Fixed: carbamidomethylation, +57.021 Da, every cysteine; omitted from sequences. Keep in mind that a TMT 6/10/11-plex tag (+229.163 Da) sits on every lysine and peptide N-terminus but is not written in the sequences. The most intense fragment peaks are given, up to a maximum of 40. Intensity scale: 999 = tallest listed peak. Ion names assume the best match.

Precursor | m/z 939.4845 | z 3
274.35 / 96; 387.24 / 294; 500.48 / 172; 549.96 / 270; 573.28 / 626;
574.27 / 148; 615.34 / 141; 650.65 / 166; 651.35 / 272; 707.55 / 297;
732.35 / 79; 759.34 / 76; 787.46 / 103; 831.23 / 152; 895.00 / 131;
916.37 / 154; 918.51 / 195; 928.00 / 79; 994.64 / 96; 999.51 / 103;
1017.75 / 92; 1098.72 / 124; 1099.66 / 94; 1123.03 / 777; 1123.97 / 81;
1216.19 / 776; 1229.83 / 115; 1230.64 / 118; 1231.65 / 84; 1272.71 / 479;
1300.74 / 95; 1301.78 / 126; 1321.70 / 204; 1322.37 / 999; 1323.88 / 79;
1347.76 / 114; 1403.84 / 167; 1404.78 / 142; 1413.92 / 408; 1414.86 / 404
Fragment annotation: y2 +VR (274.35) | y3 +L (387.24) | y4 +W (573.28) | y6 +DV (787.46) | y7 +E (916.37) | y12 (1403.84) | y13++ +I (759.34) | b7 (999.51) | b7++ (500.48) | b8 +V (1098.72) | b9 +M (1229.83) | b9++ (615.34) | b10 +A (1300.74) | b11 +I (1413.92) | b11++ (707.55) | b19++ (1123.03) | b22++ +WLV (1321.70) | b8++ or y9-H2O++ (549.96) | y4 iso1 (574.27) | b8 iso1 (1099.66) | y12 iso1 (1404.78) | b11 iso1 (1414.86)
Best hit: LVEGQNEVMAIGDDSLEDVWLVR
Posterior probability: 99%
Explained intensity: 55% | From protein: Cation channel family protein (PAPYR_841, A0ABQ8UZM6) | Observed mass: 2815.432 Da | Stretches of unproven order: L1-E7, G12-L16, D18-V19

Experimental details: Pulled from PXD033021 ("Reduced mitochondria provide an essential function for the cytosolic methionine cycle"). The sample was obtained from Paratrimastix pyriformis. Sample details: material: cells; tmt channels: differential centrifugation subcellular fractions (LOPIT). The digest was prepared with trypsin. Instrument and fragmentation method: Orbitrap Fusion, CID. Fragment masses are of low resolution, good to about 0.5 m/z.